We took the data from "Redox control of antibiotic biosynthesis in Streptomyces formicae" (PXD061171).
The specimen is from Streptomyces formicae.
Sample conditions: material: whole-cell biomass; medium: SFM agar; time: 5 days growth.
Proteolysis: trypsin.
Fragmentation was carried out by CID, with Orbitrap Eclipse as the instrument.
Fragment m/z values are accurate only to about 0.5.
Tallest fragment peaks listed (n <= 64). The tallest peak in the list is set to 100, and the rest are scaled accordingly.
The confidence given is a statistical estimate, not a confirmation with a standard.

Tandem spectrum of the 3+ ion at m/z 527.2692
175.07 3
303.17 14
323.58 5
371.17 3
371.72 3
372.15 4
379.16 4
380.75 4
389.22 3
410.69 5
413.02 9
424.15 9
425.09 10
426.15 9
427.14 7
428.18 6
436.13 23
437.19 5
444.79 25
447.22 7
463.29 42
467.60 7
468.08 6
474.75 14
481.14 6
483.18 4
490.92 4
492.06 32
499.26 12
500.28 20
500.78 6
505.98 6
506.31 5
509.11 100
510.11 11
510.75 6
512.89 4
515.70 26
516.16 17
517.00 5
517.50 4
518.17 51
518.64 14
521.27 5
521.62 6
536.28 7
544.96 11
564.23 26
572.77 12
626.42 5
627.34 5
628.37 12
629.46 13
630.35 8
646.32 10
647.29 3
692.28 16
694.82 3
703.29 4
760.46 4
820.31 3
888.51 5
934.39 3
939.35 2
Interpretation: (+304.21)-AAAQNQQQGGM(+15.99)R, probability 99%
PTMs: a TMTpro tag on the N-terminus and oxidation on M11
Chemical formula: C56[13C]7H107N21[15N]2O22S
Calculated mass: 1578.7857 Da
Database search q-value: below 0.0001
Source protein: Cell wall synthesis protein Wag31 (KY5_2057c, A0A291Q6F7)
Residues: 58-69
Species: Streptomyces formicae
Interpreted peaks: 175.07 (y1), 379.16 (y3), 436.13 (y4), 564.23 (y5), 692.28 (y6), 820.31 (y7), 410.69 (y7^2), 934.39 (y8), 467.60 (y8^2), 447.22 (b2), 518.17 (b3), 646.32 (b4), 760.46 (b5), 888.51 (b6), 444.79 (b6^2), 509.11 (b7^2), 572.77 (b8^2), 703.29 (b11^2), 500.28 (b3-H2O), 628.37 (b4-H2O), 437.19 (y4 isotope), 647.29 (b4 isotope)